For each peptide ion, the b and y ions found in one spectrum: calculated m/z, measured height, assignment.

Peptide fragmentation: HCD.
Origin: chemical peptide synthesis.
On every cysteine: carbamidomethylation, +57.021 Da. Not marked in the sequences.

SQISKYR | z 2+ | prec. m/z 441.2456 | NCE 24
'175.119' '8' [y1]
'216.098' '90' [b2]
'277.158' '2' [y4++]
'329.182' '11' [b3]
'333.700' '14' [y5++]
'338.182' '5' [y2]
'397.730' '9' [y6++]
'466.277' '8' [y3]
'553.309' '64' [y4]
'666.393' '100' [y5]

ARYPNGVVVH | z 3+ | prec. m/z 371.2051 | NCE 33
'156.077' '100' [y1]
'228.146' '22' [b2]
'255.145' '19' [y2]
'330.167' '1' [b6++]
'354.214' '17' [y3]
'391.209' '28' [b3]
'453.282' '2' [y4]
'510.303' '2' [y5]
'602.305' '3' [b5]
'659.326' '8' [b6]

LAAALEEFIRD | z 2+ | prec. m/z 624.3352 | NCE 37
'134.045' '1' [y1]
'185.128' '100' [b2]
'256.166' '66' [b3]
'290.146' '16' [y2]
'327.203' '18' [b4]
'403.230' '8' [y3]
'440.287' '1' [b5]
'461.237' '1' [y7++]
'550.298' '26' [y4]
'679.341' '46' [y5]
'808.384' '71' [y6]
'921.468' '57' [y7]
'992.505' '41' [y8]
'1063.542' '58' [y9]
'1134.579' '23' [y10]

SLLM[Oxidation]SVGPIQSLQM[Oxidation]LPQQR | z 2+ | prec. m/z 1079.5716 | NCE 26
'175.119' '12' [y1]
'201.123' '1' [b2]
'303.178' '6' [y2]
'314.207' '5' [b3]
'431.236' '2' [y3]
'461.243' '14' [b4]
'528.289' '100' [y4]
'548.275' '9' [b5]
'641.373' '17' [y5]
'647.343' '17' [b6]
'704.365' '10' [b7]
'727.893' '2' [y12++]
'756.404' '8' [y13++]
'788.408' '14' [y6]
'805.938' '4' [y14++]
'849.454' '5' [y15++]
'914.502' '7' [b9]
'916.467' '20' [y7]
'922.971' '9' [y16++]
'979.514' '7' [y17++]
'1029.551' '4' [y8]
'1042.560' '6' [b10]
'1116.583' '18' [y9]
'1129.592' '4' [b11]
'1242.676' '5' [b12]
'1244.642' '15' [y10]
'1370.735' '2' [b13]
'1454.778' '17' [y12]
'1511.800' '34' [y13]
'1517.770' '2' [b14]
'1610.868' '4' [y14]
'1630.854' '6' [b15]
'1697.900' '1' [y15]

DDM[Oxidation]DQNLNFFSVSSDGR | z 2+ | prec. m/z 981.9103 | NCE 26
'175.119' '3' [y1]
'231.061' '1' [b2]
'232.140' '22' [y2]
'347.167' '10' [y3]
'378.097' '14' [b3]
'434.199' '21' [y4]
'493.124' '12' [b4]
'521.231' '100' [y5]
'620.300' '25' [y6]
'621.182' '14' [b5]
'707.332' '74' [y7]
'735.225' '16' [b6]
'735.852' '1' [y13++]
'848.309' '38' [b7]
'854.400' '62' [y8]
'866.883' '2' [y15++]
'924.397' '1' [y16++]
'962.352' '6' [b8]
'1001.469' '45' [y9]
'1109.420' '17' [b9]
'1115.512' '71' [y10]
'1228.596' '24' [y11]
'1256.489' '6' [b10]
'1342.639' '23' [y12]
'1442.589' '2' [b12]
'1470.697' '4' [y13]
'1585.724' '4' [y14]

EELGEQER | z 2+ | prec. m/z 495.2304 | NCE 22
'175.119' '6' [y1]
'259.092' '31' [b2]
'281.135' '1' [y4++]
'304.162' '17' [y2]
'309.646' '4' [y5++]
'366.188' '80' [y6++]
'372.177' '5' [b3]
'430.709' '1' [y7++]
'432.220' '49' [y3]
'558.241' '1' [b5]
'561.263' '20' [y4]
'618.284' '100' [y5]
'731.368' '42' [y6]

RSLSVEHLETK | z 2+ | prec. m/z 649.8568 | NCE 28
'147.113' '18' [y1]
'248.160' '66' [y2]
'377.203' '23' [y3]
'405.217' '46' [b7++]
'461.759' '35' [b8++]
'490.287' '19' [y4]
'526.280' '100' [b9++]
'576.804' '41' [b10++]
'672.367' '43' [b6]
'756.389' '11' [y6]
'809.426' '29' [b7]
'922.510' '31' [b8]
'1051.553' '61' [b9]
'1152.601' '8' [b10]

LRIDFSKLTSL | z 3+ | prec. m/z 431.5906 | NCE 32
'132.102' '89' [y1]
'219.134' '32' [y2]
'249.655' '10' [b4++]
'270.192' '18' [b2]
'383.277' '6' [b3]
'487.295' '16' [b8++]
'498.303' '100' [b4]
'537.819' '17' [b9++]
'561.361' '11' [y5]
'581.335' '15' [b10++]
'645.372' '33' [b5]
'648.393' '15' [y6]
'732.404' '44' [b6]
'860.499' '21' [b7]

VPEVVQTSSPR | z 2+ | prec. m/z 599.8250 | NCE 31
'175.119' '2' [y1]
'197.128' '12' [b2]
'272.172' '5' [y2]
'326.171' '43' [b3]
'338.175' '1' [y6++]
'359.204' '4' [y3]
'387.709' '1' [y7++]
'425.239' '21' [b4]
'446.236' '9' [y4]
'501.764' '1' [y9++]
'524.308' '4' [b5]
'547.283' '21' [y5]
'550.291' '100' [y10++]
'652.366' '1' [b6]
'675.342' '41' [y6]
'753.414' '1' [b7]
'774.410' '51' [y7]
'840.446' '1' [b8]
'873.479' '35' [y8]
'1002.521' '32' [y9]
'1099.574' '9' [y10]

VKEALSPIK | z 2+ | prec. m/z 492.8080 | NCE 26
'147.113' '8' [y1]
'228.171' '21' [b2]
'260.197' '1' [y2]
'357.213' '5' [b3]
'357.250' '9' [y3]
'363.213' '1' [b7++]
'428.250' '2' [b4]
'443.274' '43' [y8++]
'444.282' '9' [y4]
'541.334' '3' [b5]
'557.366' '6' [y5]
'628.403' '20' [y6]
'725.419' '1' [b7]
'757.445' '100' [y7]
'838.503' '6' [b8]
'885.540' '5' [y8]

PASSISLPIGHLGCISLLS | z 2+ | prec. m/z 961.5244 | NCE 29
'169.097' '44' [b2]
'219.134' '16' [y2]
'256.129' '56' [b3]
'343.161' '48' [b4]
'456.245' '31' [b5]
'530.793' '3' [b11++]
'543.277' '31' [b6]
'587.335' '3' [b12++]
'656.361' '25' [b7]
'695.861' '21' [b14++]
'752.403' '15' [b15++]
'753.414' '8' [b8]
'795.919' '33' [b16++]
'852.461' '11' [b17++]
'866.498' '3' [b9]
'909.003' '3' [b18++]
'999.529' '7' [y9]
'1056.551' '21' [y10]
'1060.579' '12' [b11]
'1173.663' '8' [b12]
'1230.684' '14' [b13]
'1266.688' '100' [y12]
'1379.771' '14' [y13]
'1390.715' '4' [b14]
'1466.804' '32' [y14]
'1503.799' '6' [b15]
'1579.888' '3' [y15]
'1590.831' '3' [b16]
'1753.952' '3' [y17]

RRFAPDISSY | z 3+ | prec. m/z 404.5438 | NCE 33
'182.081' '32' [y1]
'266.161' '2' [b4++]
'269.113' '7' [y2]
'372.201' '100' [b6++]
'428.743' '7' [b7++]
'472.259' '8' [b8++]
'515.775' '3' [b9++]
'743.395' '2' [b6]